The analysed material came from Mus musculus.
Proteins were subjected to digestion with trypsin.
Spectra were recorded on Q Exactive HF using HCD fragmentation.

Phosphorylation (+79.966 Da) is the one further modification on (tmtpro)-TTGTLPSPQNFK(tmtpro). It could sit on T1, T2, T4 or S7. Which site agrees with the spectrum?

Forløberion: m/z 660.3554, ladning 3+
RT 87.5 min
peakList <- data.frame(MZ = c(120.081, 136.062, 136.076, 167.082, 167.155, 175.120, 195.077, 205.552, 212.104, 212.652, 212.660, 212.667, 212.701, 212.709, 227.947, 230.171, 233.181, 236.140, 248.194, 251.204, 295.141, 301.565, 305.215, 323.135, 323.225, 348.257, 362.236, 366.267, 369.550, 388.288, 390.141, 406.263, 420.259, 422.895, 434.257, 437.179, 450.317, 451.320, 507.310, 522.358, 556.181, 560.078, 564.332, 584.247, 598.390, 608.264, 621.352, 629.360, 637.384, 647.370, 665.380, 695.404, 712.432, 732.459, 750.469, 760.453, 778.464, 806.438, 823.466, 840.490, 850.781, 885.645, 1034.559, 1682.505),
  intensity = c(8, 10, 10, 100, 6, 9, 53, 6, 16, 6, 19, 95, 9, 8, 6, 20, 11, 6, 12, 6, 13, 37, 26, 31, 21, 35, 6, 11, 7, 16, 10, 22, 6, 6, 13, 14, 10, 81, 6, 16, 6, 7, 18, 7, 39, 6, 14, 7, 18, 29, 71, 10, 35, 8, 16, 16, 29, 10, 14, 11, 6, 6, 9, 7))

Assigned site S7: (tmtpro)-TTGTLPS(ph)PQNFK(tmtpro). Take b4 at 665.380 and b5 at 778.464: this evidence fits S7 and not T4. On the basis of b3 at 564.332, b4 at 665.380 and b5 at 778.464, the site that fits is S7, not T2. A fit to b1 at 406.263, b4 at 665.380 and b5 at 778.464 is obtained with S7 and not with T1.

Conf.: very high, 99%
Assigned peaks: 120.081: immonium F, 305.215: tag ion, 406.263: b1, 451.320: y1, 507.310: b2, 564.332: b3, 598.390: y2, 637.384: a4, 647.370: b4-H2O, 665.380: b4, 695.404: y3-NH3, 712.432: y3, 750.469: a5, 760.453: b5-H2O, 778.464: b5, 823.466: y4-NH3, 840.490: y4